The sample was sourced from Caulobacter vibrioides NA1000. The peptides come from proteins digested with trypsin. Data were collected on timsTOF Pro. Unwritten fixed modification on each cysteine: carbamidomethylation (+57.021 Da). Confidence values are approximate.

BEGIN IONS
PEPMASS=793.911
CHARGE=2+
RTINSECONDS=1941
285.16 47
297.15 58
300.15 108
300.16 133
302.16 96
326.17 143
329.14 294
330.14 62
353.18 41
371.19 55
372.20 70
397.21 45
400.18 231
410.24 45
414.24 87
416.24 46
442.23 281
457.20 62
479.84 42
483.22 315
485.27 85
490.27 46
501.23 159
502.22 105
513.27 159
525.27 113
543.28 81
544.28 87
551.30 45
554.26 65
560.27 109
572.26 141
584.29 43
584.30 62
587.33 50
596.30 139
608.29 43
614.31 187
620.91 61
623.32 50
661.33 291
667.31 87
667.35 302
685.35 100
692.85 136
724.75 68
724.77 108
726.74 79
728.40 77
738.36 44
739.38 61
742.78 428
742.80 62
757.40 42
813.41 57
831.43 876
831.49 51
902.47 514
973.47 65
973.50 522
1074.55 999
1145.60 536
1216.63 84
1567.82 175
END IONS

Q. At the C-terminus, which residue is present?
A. Arginine, written R.

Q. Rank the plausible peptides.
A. {"AIDAAATAAGLTAEANR": "99%"}

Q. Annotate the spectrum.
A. 300.16 = b3 | 329.14 = int. DAAA | 353.18 = b4-H2O | 371.19 = b4 | 414.24 = a5 | 442.23 = b5 | 485.27 = a6 | 513.27 = b6 | 596.30 = b7-H2O | 614.31 = b7 | 661.33 = y6 | 667.35 = b8-H2O | 685.35 = b8 | 692.85 = y15-H2O^2 | 813.41 = b10 | 831.43 = y8 | 902.47 = y9 | 973.50 = y10 | 1074.55 = y11 | 1145.60 = y12 | 1216.63 = y13

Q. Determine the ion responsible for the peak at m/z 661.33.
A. The m/z 661.33 peak is y6, meaning the last 6 residues (TAEANR), charge 1+.

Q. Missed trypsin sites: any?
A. Missed sites: 0.

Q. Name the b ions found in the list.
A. b3, b4, b5, b6, b7, b8 and b10.

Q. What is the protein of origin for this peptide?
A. Alkyl hydroperoxide reductase AhpD (ahpD, B8GVX4), residues 54 to 70.